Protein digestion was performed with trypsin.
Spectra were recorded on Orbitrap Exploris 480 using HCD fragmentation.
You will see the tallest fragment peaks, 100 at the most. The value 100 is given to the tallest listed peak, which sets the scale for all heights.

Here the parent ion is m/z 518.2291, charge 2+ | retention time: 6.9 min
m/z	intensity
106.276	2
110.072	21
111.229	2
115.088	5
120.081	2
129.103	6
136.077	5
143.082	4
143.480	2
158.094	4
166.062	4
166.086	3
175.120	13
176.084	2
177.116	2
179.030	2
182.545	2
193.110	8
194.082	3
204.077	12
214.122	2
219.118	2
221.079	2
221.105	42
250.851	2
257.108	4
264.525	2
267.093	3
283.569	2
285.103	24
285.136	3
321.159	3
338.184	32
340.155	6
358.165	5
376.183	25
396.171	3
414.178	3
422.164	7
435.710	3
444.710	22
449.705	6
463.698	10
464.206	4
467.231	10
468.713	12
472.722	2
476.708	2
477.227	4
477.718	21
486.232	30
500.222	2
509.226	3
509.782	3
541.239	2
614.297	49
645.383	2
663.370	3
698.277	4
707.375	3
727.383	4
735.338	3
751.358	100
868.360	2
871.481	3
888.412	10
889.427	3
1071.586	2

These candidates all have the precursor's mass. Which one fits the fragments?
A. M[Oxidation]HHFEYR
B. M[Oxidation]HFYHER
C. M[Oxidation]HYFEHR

A.

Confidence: 0.99
Fragment annotation:
110.072  H immonium
120.081  F immonium
136.077  Y immonium
158.094  y1-NH3
175.120  y1
221.105  b2-CH4SO
257.108  a2
267.093  b2-H2O
285.103  b2
285.136  int(HF)
321.159  y2-NH3
338.184  y2
358.165  b3-CH4SO
376.183  y5^2
396.171  int(HFE-H2O)
414.178  int(HFE)
422.164  b3
435.710  y6-H2O^2
444.710  y6^2
467.231  y3
486.232  precursor-CH4SO^2
509.226  precursor-H2O^2
614.297  y4
698.277  b5
751.358  y5
888.412  y6